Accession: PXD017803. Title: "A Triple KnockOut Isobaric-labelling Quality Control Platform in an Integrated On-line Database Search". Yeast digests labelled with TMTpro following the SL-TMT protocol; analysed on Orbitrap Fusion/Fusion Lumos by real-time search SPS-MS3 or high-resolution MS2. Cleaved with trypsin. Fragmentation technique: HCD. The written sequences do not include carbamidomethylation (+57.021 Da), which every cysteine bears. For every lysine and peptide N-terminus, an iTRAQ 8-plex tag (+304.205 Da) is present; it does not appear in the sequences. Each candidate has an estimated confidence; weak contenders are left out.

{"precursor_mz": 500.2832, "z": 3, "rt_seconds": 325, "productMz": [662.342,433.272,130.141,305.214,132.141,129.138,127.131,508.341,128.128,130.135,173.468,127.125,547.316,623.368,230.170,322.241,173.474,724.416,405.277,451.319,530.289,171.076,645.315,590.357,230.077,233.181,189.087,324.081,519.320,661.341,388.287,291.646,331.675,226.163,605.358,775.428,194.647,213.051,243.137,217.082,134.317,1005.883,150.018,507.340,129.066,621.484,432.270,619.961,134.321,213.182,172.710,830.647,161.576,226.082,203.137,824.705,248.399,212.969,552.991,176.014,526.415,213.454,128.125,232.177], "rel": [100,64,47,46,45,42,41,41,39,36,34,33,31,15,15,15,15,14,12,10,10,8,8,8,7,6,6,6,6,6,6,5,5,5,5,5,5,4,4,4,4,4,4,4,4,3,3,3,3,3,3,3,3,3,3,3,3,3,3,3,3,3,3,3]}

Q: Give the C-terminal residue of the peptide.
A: Lysine (K).

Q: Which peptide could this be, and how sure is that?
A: QNDITDGK
Estimated confidence: 0.99

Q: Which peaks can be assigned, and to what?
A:
* 662.342 = b3
* 433.272 = b1
* 305.214 = intact tag
* 508.341 = y2
* 547.316 = b2
* 623.368 = y3
* 724.416 = y4
* 405.277 = a1
* 451.319 = y1
* 530.289 = b2-NH3
* 645.315 = b3-NH3
* 519.320 = a2
* 226.163 = y1^2+
* 605.358 = y3-H2O
* 775.428 = b4

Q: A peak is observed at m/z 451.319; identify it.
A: What appears at m/z 451.319 is y1, namely the last residue (K), charge 1+.

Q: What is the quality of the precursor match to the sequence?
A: Using the theoretical m/z of 500.2822, one obtains an error of +1.9 ppm.

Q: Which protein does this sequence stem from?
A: Small ribosomal subunit protein uS13A (RPS18A, P0CX55), residues 89 to 96.

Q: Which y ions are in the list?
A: y1, y2, y3 and y4.